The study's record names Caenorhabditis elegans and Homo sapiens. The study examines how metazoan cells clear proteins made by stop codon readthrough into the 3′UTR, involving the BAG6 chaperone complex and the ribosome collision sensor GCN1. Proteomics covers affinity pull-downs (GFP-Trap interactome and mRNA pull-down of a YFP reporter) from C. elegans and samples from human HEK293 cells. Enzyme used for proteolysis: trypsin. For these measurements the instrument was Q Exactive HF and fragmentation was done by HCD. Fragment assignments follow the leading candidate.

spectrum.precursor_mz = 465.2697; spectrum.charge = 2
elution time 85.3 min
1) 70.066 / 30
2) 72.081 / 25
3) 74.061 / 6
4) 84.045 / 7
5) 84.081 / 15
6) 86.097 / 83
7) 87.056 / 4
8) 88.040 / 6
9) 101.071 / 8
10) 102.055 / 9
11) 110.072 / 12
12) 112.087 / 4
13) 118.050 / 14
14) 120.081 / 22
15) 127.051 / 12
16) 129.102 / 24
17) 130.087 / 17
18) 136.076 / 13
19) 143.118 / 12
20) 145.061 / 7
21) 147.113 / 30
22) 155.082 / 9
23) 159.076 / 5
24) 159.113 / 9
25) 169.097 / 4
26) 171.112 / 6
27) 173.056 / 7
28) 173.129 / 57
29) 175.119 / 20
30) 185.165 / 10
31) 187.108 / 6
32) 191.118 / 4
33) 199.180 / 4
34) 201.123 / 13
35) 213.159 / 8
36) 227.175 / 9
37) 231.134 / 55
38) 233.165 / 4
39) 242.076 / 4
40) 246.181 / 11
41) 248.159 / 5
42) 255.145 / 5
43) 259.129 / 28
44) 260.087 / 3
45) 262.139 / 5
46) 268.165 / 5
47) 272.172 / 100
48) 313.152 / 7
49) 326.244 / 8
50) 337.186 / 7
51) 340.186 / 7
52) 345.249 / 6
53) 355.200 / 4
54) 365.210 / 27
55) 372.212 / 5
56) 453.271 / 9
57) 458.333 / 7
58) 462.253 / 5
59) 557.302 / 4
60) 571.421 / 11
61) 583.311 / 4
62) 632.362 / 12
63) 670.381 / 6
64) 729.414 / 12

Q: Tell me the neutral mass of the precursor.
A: The neutral mass is 928.525 Da, from (m/z − 1.00728) × 2.

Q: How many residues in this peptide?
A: A total of 9 residues.

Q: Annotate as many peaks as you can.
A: 70.07 [P immonium] | 84.08 [K-NH3 immonium] | 86.10 [L/I immonium] | 88.04 [D immonium] | 129.10 [y1-H2O] | 130.09 [y1-NH3] | 147.11 [y1] | 173.13 [a2] | 201.12 [b2] | 262.14 [y2] | 268.17 [internal IPG] | 337.19 [b4-H2O] | 355.20 [b4] | 365.21 [y7^2+] | 462.25 [y4] | 583.31 [internal PGLSID] | 632.36 [y6] | 729.41 [y7]

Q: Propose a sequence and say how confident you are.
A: SIPGLSIDK [99%]
Looks chimeric with: GDSVILVVK, charge 2, m/z 465.29; its peaks: 173.06 [b2] | 246.18 [y2] | 260.09 [b3] | 345.25 [y3] | 458.33 [y4] | 571.42 [y5]